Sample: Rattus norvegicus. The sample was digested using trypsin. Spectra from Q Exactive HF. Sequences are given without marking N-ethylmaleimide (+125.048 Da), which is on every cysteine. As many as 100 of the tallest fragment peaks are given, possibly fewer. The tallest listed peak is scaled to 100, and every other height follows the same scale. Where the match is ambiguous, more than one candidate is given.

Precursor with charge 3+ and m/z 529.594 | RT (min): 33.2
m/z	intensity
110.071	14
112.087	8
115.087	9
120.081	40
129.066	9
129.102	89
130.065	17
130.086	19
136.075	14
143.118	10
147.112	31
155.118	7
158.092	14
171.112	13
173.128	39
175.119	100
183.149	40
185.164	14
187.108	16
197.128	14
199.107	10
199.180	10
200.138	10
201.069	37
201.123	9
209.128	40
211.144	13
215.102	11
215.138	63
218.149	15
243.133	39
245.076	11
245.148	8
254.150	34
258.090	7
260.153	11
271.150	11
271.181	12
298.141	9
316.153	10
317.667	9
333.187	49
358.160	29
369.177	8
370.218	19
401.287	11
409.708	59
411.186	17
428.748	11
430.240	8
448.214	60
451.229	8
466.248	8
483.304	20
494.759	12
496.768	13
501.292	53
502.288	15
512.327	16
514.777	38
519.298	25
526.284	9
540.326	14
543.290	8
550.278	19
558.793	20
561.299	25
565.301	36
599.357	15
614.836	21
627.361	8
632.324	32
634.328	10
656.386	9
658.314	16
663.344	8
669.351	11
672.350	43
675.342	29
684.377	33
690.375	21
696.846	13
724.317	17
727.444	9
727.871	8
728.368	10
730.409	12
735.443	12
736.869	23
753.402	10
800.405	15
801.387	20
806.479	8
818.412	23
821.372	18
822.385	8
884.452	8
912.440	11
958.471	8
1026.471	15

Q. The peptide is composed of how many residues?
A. 14 residues.

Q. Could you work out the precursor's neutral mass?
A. That works out to 1585.760 Da: (m/z − 1.00728) × 3.

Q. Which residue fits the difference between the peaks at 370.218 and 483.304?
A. The residue matching the gap of 113.086 is leucine or isoleucine (L/I), residue mass 113.084.

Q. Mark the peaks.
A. 175.12 y(1), 333.19 y(3), 448.21 y(4), 561.30 y(5), 675.34 y(6), 736.87 y(13)^2+, 271.15 b(2), 370.22 b(3), 483.30 b(4), 540.33 b(5), 627.36 b(6), 684.38 b(7), 912.44 b(8), 1026.47 b(9), 158.09 y(1)-NH3, 543.29 y(5)-H2O, 658.31 y(6)-NH3, 727.87 y(13)-H2O^2+, 512.33 a(5), 599.36 a(6), 656.39 a(7), 298.14 internal LDS-H2O, 316.15 internal LDS, 112.09 immonium R-NH3, 728.37 y(13)-H2O^2+ isotope

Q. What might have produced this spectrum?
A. NRVIGSGCNLDSAR
Est. probability: 99%

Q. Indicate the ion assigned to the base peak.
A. For m/z 175.119, the assignment is y(1): the last residue (R), charge 1+.